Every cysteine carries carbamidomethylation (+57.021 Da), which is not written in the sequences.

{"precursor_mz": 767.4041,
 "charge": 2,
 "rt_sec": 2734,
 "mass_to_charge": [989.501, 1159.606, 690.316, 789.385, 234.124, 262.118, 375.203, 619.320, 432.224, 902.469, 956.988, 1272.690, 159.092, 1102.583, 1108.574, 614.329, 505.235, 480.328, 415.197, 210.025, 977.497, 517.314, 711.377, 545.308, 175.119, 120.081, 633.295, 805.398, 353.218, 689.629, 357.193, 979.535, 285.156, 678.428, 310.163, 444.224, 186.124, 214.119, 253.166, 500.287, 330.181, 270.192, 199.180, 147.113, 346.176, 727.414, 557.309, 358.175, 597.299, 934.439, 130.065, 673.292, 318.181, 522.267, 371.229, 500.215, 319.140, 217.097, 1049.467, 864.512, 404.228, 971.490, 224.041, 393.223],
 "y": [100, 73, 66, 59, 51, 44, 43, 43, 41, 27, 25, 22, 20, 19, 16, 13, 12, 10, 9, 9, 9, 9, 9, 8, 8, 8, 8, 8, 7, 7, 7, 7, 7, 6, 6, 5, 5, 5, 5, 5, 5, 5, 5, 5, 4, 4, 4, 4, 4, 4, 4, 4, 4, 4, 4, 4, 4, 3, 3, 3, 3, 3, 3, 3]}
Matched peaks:
175.119 y1 +R
505.235 y4 +SNE
633.295 y5 +Q
690.316 y6 +G
789.385 y7 +V
902.469 y8 +I
989.501 y9 +S
1102.583 y10 +I
1159.606 y11 +G
1272.690 y12 +L
262.118 b2 +NF
375.203 b3 +L
432.224 b4 +G
545.308 b5 +I
673.292 y6-NH3
971.490 y9-H2O
357.193 b3-H2O
358.175 b3-NH3
415.197 b4-NH3
614.329 b6-H2O
727.414 b7-H2O
234.124 a2
404.228 a4
517.314 a5
285.156 internal-VGQ
318.181 internal-FLG
371.229 internal-LGIS
120.081 imm F
Best candidate: NFLGISIVGQSNER, probability 99%
Calculated monoisotopic mass: 1532.7947 Da
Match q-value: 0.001
Measured neutral mass: 1532.794 Da

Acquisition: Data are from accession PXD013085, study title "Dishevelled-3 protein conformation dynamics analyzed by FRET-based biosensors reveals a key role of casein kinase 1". The sample material stems from Homo sapiens. FLAG-DVL3 immunoprecipitation from HEK293, SDS-PAGE band excision, trypsin then chymotrypsin digestion; 1/10 analysed directly, rest TiO2 phosphopeptide-enriched; nanoLC C18 65 min gradient, Orbitrap Elite or Fusion Lumos, DDA HCD. Conditions of this sample: strain: HEK293; material: immunoprecipitated FLAG-DVL3 gel band from cells; genotype: FLAG-DVL3 overexpression; extract: in-gel trypsin/chymotrypsin digest, unenriched; method: nanoLC-MS/MS DDA HCD, 65 min gradient. Protease for the digest: trypsin. Ions fragmented via HCD.